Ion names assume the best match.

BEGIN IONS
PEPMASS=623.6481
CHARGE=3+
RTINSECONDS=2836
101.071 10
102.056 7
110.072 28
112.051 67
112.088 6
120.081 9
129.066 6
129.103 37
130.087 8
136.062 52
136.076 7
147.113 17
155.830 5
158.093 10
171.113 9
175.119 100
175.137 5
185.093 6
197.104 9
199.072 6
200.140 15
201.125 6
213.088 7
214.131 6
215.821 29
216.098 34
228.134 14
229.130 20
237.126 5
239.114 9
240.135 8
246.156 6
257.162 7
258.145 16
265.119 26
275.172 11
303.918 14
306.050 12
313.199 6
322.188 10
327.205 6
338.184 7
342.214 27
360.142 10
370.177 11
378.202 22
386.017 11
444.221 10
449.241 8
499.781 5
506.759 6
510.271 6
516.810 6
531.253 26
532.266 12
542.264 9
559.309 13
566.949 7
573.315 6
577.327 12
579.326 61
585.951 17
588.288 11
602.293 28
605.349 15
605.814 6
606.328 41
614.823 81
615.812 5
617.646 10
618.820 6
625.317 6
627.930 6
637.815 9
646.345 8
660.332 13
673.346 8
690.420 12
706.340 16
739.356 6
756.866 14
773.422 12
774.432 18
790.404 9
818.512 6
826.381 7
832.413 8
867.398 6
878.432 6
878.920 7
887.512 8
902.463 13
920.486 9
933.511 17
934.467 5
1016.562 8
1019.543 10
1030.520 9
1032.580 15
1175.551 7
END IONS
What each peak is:
y1: 175.119
y4: 444.221
y5: 531.253
y6: 602.293
y7: 739.356
y7^2: 370.177
y8: 826.381
y11: 1175.551
y12^2: 637.815
y13^2: 706.340
y14^2: 756.866
y16^3: 566.949
y17^2: 878.432
y17^3: 585.951
b2: 171.113
b3: 258.145
b16^2: 790.404
y1-NH3: 158.093
b3-H2O: 240.135
b12-H2O^2: 625.317
precursor-H2O^3: 617.646
internal VTH: 338.184
internal VTTF: 449.241
immonium H: 110.072
immonium R-NH3: 112.088
immonium F: 120.081
Shortlist:
1. LGSVTHVTTFSHASPGN[+0.9840]R - 98%
Calculated monoisotopic mass: 1867.9177 Da | Precursor mass error: +2.6 ppm | Matched intensity: 27% | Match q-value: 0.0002 | Species: Mus musculus | Measured neutral mass: 1867.922 Da

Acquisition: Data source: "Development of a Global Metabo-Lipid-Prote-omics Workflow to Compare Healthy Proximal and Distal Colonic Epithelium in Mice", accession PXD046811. The sample derives from Mus musculus. Sample details: genotype: wild type; health: healthy. Proteins were subjected to digestion with trypsin. MS2 spectra: HCD, acquired on Q Exactive HF-X.